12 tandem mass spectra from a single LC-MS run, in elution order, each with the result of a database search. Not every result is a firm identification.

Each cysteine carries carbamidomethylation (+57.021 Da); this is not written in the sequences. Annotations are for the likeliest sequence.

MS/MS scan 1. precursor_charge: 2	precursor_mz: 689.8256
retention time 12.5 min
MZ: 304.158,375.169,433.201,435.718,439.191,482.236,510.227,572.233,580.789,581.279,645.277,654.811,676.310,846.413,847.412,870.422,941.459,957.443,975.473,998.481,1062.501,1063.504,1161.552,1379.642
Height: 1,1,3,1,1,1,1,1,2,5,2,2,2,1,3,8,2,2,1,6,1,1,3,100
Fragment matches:
482.236: y5+
676.310: y7+
846.413: y9+
580.789: y12++
957.443: y10-NH3+
Best match: SMVSQGLGHATGPH
Estimated probability: 80%
Other contenders: none

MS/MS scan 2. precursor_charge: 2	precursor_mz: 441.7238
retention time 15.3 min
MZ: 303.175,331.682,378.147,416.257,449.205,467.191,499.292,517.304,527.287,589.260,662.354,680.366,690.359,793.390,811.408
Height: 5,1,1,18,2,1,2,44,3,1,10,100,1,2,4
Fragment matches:
303.175: y3+
416.257: y4+
517.304: y5+
680.366: y6+
811.408: y7+
467.191: b4+
499.292: y5-H2O+
662.354: y6-H2O+
331.682: y6-H2O++
793.390: y7-H2O+
Best match: AMYTIAGR
Estimated probability: 99%
Other contenders: none
Precursor mass error: -11.2 ppm
Source protein: ATP synthase subunit K, mitochondrial (PDIGIT_LOCUS10262, A0A9W4UMX0)
Species: Periconia digitata
Order not shown by the fragments: A6-R8

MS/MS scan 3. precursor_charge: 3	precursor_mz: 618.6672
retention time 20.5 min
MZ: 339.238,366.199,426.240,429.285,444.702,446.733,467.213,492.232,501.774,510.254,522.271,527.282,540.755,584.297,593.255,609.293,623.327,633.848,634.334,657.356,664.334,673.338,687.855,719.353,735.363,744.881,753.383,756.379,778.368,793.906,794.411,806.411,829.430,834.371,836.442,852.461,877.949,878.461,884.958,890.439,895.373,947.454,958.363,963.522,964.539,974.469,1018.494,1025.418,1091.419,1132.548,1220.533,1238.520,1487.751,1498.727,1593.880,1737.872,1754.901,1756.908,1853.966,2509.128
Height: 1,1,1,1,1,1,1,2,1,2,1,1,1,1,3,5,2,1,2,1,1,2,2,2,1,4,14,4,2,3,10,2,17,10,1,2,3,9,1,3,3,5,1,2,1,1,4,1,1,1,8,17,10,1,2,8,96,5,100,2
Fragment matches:
753.383: y7+
890.439: y8+
623.327: y11++
1487.751: y13+
793.906: y14++
829.430: y15++
1754.901: y16+
877.949: y16++
964.539: b9+
735.363: y7-H2O+
1737.872: y16-NH3+
1853.966: prec+
Best match: VPAVNQIELHPNNPSPK
Estimated probability: 90%
Other contenders: none
Precursor mass error: +0.1 ppm
Source protein: NADP-dependent oxidoreductase domain-containing protein (PDIGIT_LOCUS15734, A0A9W4UUD7)
Species: Periconia digitata
Order not shown by the fragments: N5-Q6, I7-L9, P11-K17

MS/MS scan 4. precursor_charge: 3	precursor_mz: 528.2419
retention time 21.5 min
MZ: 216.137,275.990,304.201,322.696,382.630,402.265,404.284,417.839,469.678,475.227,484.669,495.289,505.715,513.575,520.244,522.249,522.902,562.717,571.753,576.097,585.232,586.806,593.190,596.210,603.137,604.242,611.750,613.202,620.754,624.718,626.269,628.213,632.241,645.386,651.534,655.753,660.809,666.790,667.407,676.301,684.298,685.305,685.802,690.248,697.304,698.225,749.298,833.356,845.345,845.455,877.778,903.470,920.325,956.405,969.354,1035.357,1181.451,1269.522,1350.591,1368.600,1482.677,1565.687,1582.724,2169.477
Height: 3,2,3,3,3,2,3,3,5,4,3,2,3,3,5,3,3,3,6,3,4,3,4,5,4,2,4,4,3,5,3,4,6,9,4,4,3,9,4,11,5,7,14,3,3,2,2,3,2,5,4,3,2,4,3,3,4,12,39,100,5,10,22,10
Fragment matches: no ion series assigned
Best match: unidentified

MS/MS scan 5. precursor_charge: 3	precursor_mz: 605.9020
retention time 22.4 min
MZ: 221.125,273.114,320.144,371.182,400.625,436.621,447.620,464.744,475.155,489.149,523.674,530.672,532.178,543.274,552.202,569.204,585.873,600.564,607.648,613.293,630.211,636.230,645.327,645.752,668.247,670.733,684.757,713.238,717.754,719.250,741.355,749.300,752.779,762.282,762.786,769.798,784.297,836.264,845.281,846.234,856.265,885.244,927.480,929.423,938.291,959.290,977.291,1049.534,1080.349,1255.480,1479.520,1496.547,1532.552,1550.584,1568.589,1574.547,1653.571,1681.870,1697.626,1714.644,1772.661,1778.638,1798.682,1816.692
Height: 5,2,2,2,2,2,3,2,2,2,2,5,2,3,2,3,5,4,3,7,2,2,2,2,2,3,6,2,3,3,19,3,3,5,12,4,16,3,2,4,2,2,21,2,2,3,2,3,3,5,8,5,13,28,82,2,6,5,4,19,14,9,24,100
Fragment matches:
613.293: y5+
741.355: y6+
371.182: y6++
543.274: y10++
1496.547: y13+
784.297: y14++
1714.644: y15+
1479.520: y13-NH3+
1697.626: y15-NH3+
221.125: a2+
Best match: TFAEDNSASVQATMYK + an iron(III) ion in place of three protons (+52.911 Da) (site open)
Estimated probability: 40%
Other contenders: none

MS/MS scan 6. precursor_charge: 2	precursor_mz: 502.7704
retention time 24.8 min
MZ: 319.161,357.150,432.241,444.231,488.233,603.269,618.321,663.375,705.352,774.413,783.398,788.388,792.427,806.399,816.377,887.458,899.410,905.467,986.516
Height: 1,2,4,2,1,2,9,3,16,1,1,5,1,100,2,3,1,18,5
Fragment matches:
319.161: y3+
432.241: y4+
618.321: y5+
705.352: y6+
806.399: y7+
905.467: y8+
788.388: y7-H2O+
887.458: y8-H2O+
444.231: y8-H2O++
783.398: b7-H2O+
Best match: VVTSWLDGK
Estimated probability: 99%
Other contenders: none
Precursor mass error: -7.6 ppm
Source protein: Peptidyl-prolyl cis-trans isomerase (PDIGIT_LOCUS7864, A0A9W4UH55)
Species: Periconia digitata
Order not shown by the fragments: D7-K9

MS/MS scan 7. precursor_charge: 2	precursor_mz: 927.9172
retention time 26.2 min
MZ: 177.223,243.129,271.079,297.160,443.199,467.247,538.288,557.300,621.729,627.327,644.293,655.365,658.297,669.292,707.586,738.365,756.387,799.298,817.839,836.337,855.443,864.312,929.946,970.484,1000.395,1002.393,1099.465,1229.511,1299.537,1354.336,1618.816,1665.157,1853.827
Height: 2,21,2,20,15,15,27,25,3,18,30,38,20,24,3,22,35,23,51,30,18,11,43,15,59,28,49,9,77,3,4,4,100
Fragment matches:
669.292: y6+
1000.395: y9+
1099.465: y10+
1299.537: y12+
627.327: b6+
756.387: b7+
855.443: b8+
970.484: b9+
538.288: b5-H2O+
738.365: b7-H2O+
Best match: LAELEAEVDDTNDVHNA
Estimated probability: 90%
Other contenders: none
Precursor mass error: -4.3 ppm
Source protein: Band 7 domain-containing protein (PDIGIT_LOCUS1029, A0A9W4XDM8)
Species: Periconia digitata
Order not shown by the fragments: L1-E5, D10-T11, N12-A17

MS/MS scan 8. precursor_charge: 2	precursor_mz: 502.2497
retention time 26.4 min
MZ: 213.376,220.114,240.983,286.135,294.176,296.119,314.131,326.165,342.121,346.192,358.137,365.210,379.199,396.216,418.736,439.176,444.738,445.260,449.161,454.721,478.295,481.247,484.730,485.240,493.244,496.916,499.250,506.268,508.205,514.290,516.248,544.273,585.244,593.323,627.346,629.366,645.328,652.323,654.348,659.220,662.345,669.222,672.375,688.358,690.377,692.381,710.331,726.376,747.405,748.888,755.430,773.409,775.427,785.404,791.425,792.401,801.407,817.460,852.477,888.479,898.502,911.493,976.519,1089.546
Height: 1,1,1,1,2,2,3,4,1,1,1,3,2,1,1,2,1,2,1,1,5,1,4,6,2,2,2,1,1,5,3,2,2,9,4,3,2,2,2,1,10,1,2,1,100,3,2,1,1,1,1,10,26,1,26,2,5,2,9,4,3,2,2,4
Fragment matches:
294.176: y2+
365.210: y3+
478.295: y4+
593.323: y5+
690.377: y6+
791.425: y7+
396.216: y7++
888.479: y8+
444.738: y8++
314.131: b3+
710.331: b7+
672.375: y6-H2O+
773.409: y7-H2O+
296.119: b3-H2O+
508.205: b5-H2O+
286.135: a3+
493.244: prec-H2O++
544.273: internal PDLAF
Best match: DPTPDLAFK
Estimated probability: 99%
Other contenders: none
Precursor mass error: -17.3 ppm
Source protein: Uncharacterized protein (PDIGIT_LOCUS6694, A0A9W4UCF4)
Species: Periconia digitata
Order not shown by the fragments: F8-K9

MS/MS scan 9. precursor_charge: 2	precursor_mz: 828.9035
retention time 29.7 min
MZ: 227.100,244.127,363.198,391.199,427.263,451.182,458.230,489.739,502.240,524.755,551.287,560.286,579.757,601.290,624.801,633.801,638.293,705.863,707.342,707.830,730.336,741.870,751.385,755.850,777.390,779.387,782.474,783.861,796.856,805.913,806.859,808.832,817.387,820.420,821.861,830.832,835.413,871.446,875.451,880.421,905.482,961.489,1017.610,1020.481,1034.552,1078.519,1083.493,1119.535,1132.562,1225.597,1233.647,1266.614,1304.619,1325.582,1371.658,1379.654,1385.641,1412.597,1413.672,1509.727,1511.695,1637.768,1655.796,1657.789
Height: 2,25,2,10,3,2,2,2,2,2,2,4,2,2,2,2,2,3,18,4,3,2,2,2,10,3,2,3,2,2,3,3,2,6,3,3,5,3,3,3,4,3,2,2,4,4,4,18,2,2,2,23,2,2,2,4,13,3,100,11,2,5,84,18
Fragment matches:
244.127: y2+
391.199: y3+
880.421: y8+
1078.519: y10+
777.390: b8+
961.489: b10+
524.755: b11++
1119.535: b12+
560.286: b12++
1266.614: b13+
633.801: b13++
1413.672: b14+
707.342: b14++
227.100: y2-NH3+
1371.658: y13-H2O+
624.801: b13-H2O++
Best match: GPLSSHPTPSSAFFPQ
Estimated probability: 80%
Other contenders: none

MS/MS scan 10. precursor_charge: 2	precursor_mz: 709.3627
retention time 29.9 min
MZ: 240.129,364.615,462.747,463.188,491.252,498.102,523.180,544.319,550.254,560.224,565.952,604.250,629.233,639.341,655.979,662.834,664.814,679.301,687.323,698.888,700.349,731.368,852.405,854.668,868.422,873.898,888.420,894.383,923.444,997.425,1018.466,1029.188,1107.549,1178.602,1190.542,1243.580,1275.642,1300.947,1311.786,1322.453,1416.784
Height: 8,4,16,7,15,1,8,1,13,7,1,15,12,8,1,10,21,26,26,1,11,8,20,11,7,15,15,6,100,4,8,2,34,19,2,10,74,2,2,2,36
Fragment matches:
852.405: y7+
923.444: y8+
1107.549: y10+
1178.602: y11+
1275.642: y12+
240.129: b3+
700.349: prec-H2O++
Best match: AAPAAIAQFSDDIK
Estimated probability: 70%
Other contenders: none

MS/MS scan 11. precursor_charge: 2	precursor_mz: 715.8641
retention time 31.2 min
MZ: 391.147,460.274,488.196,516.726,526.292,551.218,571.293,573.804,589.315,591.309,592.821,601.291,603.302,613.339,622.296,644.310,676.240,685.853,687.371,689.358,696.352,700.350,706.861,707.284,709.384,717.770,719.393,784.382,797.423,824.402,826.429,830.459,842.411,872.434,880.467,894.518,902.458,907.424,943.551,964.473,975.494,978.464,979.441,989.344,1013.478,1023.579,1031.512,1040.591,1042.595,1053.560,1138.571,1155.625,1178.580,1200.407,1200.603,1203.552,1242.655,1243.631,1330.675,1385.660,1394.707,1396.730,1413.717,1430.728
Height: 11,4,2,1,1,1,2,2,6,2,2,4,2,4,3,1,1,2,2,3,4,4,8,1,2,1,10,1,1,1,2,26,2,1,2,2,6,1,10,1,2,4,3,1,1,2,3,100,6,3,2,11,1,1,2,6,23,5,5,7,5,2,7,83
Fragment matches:
460.274: y4+
589.315: y5+
830.459: y7+
943.551: y8+
1040.591: y9+
1155.625: y10+
1242.655: y11+
391.147: b4+
488.196: b5+
601.291: b6+
842.411: b8+
700.350: y6-NH3+
1023.579: y9-NH3+
696.352: b7-H2O+
824.402: b8-H2O+
1138.571: b11-NH3+
706.861: prec-H2O++
1430.728: prec+
Best match: TSSDPILQELAEK
Estimated probability: 99%
Other contenders: none
Precursor mass error: -11.4 ppm
Source protein: Eukaryotic translation initiation factor 3 subunit D (PDIGIT_LOCUS5193, A0A9W4UB76)
Species: Periconia digitata
Order not shown by the fragments: T1-S2, L7-Q8, L10-K13

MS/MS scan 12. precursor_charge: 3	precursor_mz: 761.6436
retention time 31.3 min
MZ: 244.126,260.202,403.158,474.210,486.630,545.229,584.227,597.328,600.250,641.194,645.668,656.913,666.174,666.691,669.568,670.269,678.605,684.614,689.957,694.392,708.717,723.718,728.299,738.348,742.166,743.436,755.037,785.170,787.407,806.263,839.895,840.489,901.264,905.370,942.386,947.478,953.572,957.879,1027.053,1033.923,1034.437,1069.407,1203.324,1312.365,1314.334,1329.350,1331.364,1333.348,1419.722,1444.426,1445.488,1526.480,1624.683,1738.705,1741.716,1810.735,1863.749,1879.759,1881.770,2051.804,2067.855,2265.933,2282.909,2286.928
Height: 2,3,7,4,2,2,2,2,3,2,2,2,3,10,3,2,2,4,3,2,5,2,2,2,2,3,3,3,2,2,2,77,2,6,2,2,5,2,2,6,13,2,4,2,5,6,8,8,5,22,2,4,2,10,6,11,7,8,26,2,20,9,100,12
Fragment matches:
743.436: y6+
840.489: y7+
953.572: y8+
1738.705: y14+
905.370: y15++
1033.923: y17++
403.158: b3+
545.229: b5+
1863.749: y16-NH3+
2282.909: prec+
Best match: TDWAADDEEDELPQNQIIK, carrying an iron(III) ion in place of three protons (+52.911 Da) at an undetermined site
Estimated probability: 40%
Other contenders: none

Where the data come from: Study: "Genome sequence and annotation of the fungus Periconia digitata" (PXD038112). This sample is of Periconia digitata origin. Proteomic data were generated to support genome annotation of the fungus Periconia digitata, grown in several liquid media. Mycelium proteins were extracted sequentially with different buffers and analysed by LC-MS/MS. The sample: strain: Y3 (CNCM I-4278); material: mycelium. Proteolytic enzyme: trypsin. Recorded on timsTOF Pro.